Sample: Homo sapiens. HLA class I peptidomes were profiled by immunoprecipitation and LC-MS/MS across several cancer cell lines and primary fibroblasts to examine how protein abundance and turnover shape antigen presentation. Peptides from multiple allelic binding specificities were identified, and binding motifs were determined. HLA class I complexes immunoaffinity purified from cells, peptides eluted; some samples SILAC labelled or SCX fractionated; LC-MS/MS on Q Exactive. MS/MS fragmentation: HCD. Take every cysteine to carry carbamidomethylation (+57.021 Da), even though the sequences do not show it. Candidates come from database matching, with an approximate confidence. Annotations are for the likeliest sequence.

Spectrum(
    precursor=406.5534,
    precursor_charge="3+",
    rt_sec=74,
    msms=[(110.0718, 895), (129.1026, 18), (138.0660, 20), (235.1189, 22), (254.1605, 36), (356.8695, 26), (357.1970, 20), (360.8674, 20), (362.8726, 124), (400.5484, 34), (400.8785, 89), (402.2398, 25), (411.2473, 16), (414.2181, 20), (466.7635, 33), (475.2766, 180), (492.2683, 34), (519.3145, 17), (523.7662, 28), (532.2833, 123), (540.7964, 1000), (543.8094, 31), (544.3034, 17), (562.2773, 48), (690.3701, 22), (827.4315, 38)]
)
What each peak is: 562.2773 -> y4 | 690.3701 -> y5 +K | 827.4315 -> y6 +H | 414.2181 -> y6++ | 492.2683 -> y7++ +R | 540.7964 -> y8++ +P | 360.8674 -> y8+++ | 235.1189 -> b2 +HP | 532.2833 -> y8-NH3++ | 400.5484 -> precursor-H2O+++ | 400.8785 -> precursor-NH3+++ | 254.1605 -> int. PR | 519.3145 -> int. PRHK | 110.0718 -> imm. H
Match: HPRHKQRQM - 0.98
Chemical formula: C50H84N22O12S
Theoretical neutral mass: 1216.6360 Da
Error: +2.0 ppm
Protein match: Large ribosomal subunit protein bL36m (MRPL36, Q9P0J6)
Organism: Homo sapiens
Measured neutral mass: 1216.638 Da
Order not fixed by the main ion series: Q6-M9